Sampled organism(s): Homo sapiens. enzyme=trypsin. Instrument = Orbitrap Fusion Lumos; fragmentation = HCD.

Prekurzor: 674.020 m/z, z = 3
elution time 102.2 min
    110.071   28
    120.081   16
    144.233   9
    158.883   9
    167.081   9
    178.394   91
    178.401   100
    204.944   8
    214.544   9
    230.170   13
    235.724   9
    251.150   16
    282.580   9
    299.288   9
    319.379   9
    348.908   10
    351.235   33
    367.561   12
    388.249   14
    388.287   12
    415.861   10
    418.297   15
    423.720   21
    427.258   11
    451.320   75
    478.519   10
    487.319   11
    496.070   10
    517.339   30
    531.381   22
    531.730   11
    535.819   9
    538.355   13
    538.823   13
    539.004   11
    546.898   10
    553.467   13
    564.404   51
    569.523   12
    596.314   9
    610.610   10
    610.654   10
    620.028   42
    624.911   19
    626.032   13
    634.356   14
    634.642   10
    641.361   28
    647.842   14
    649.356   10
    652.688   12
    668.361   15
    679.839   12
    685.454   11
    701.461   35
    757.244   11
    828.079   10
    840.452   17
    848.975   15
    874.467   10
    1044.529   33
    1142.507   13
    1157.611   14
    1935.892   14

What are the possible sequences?
[TMTpro]-IS[Phospho]M[Oxidation]PDFDLHLK[TMTpro] [0.99]

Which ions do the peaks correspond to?
110.071 immonium H, 120.081 immonium F, 351.235 y3^2+, 418.297 b1, 451.320 y1, 487.319 b2-H3PO4, 538.823 y6^2+, 564.404 y2, 634.356 b3-H3PO4, 641.361 p-H3PO4^3+, 652.688 p-CH4SO^3+, 679.839 b9-H3PO4^2+, 701.461 y3, 1142.507 b7-CH4SO

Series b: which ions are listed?
b1.

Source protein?
Neuroblast differentiation-associated protein AHNAK (AHNAK, Q09666), residues 2579 to 2589.

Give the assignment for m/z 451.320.
Ion y1 is the peak at m/z 451.320: the last residue (K), charge 1+.

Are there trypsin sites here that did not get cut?
Missed cleavages: none.